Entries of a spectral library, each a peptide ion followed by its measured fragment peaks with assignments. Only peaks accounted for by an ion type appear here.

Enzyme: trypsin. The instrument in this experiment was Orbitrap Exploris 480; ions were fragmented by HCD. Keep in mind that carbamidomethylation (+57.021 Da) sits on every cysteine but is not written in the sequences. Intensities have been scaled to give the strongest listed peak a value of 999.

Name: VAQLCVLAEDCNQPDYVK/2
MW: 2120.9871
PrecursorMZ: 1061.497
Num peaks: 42
133.043 58 immonium C(cam)
143.118 60 a2
147.112 103 y1
171.112 133 b2
200.103 114 int(AQ)
226.118 127 int(QP)
232.112 63 int(CV-CO)
242.149 68 int(QL)
246.181 91 y2
260.105 113 int(CV)
274.122 135 int(LC)
299.171 731 b3
313.186 96 int(AQL)
373.189 285 int(LCV)
376.149 82 int(PDY)
384.260 70 a4
402.181 68 int(QLC)
409.244 84 y3
412.255 179 b4
444.226 76 int(CVLA)
473.217 62 int(AQLC)
501.248 64 int(QLCV)
544.292 62 a5
572.285 190 b5
621.323 841 y5
671.357 114 b6
732.357 63 y6-NH3
749.378 63 y6
784.431 112 b7
855.473 66 b8
863.424 75 y7
967.445 68 y16-H2O++
1023.452 218 y8
1138.480 349 y9
1249.515 61 y10-H2O
1267.524 454 y10
1338.560 999 y11
1451.644 879 y12
1550.711 360 y13
1693.722 58 y14-NH3
1710.744 412 y14
1823.833 140 y15
P(correct): 99%

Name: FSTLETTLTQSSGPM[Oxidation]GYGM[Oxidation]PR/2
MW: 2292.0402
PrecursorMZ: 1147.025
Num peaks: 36
120.081 125 immonium F
203.102 115 int(TT)
215.140 97 int(TL)
243.134 77 int(LE)
272.171 462 y2
318.144 378 b3-H2O
336.156 131 b3
431.224 108 b4-H2O
476.227 384 y4
578.279 152 b5
639.290 106 y5
661.319 136 b6-H2O
679.334 129 b6
696.316 147 y6
762.366 255 b7-H2O
875.451 236 b8-H2O
893.469 81 b8
933.423 446 y9-CH4SO
940.393 316 y8
976.498 173 b9-H2O
997.418 578 y9
1020.452 388 y10-CH4SO
1084.454 472 y10
1153.488 96 y11-H2O
1171.482 711 y11
1235.549 366 y12-CH4SO
1299.539 385 y12
1336.587 789 y13-CH4SO
1400.592 999 y13
1449.679 298 y14-CH4SO
1513.677 278 y14
1550.728 238 y15-CH4SO
1614.733 199 y15
1651.768 212 y16-CH4SO
1715.770 294 y16
1780.820 137 y17-CH4SO
P(correct): 99%

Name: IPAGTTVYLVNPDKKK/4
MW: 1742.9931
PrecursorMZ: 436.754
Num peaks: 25
129.102 326 y1-H2O
130.086 51 y1-NH3
136.075 999 immonium Y
147.113 120 y1
211.144 38 b2
226.119 77 int(PAG)
257.197 43 y2-H2O
327.166 63 int(PAGT)
341.182 85 int(PDK)
365.215 66 y6++
403.302 91 y3
414.751 73 y7++
428.212 42 int(PAGTT)
455.224 39 int(NPDK)
469.277 79 y12+++
471.292 105 y8++
523.288 160 b6-H2O
541.294 119 b6
552.824 160 y9++
615.382 321 y5
640.365 38 b7
712.399 51 y6-NH3
729.425 220 y6
828.492 189 y7
941.581 39 y8
P(correct): 99%

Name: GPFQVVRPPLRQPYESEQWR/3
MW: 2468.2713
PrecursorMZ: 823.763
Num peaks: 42
112.087 106 immonium R-NH3
120.081 347 immonium F
127.086 581 a2
155.081 664 b2
158.092 170 y1-NH3
159.091 341 immonium W
175.119 735 y1
274.154 99 a3
276.134 103 int(FQ)
284.139 95 b3-H2O
302.149 281 b3
344.171 183 y2-NH3
373.186 120 int(PFQ)
430.209 321 b4
489.256 368 y3
501.281 114 a5
529.277 153 b5
624.371 572 b11++
688.401 300 b12++
705.330 388 y5
767.416 88 b7-NH3
784.446 409 b7
817.763 318 precursor-H2O+++
818.091 999 precursor-NH3+++
834.910 157 y13-NH3++
835.408 179 y13-NH3++ iso1
843.422 970 y13++
882.978 336 b15++
912.961 383 y14-NH3++
962.493 797 y15-NH3++
971.004 85 y15++
991.017 656 b17++
997.436 98 y7
1012.027 681 y16-NH3++
1055.048 610 b18++
1076.056 555 y17-NH3++
1094.487 581 y8
1148.085 271 b19++
1149.591 481 y18-NH3++
1205.526 94 y9-NH3
1222.545 331 y9
1358.771 84 b12-NH3
P(correct): 99%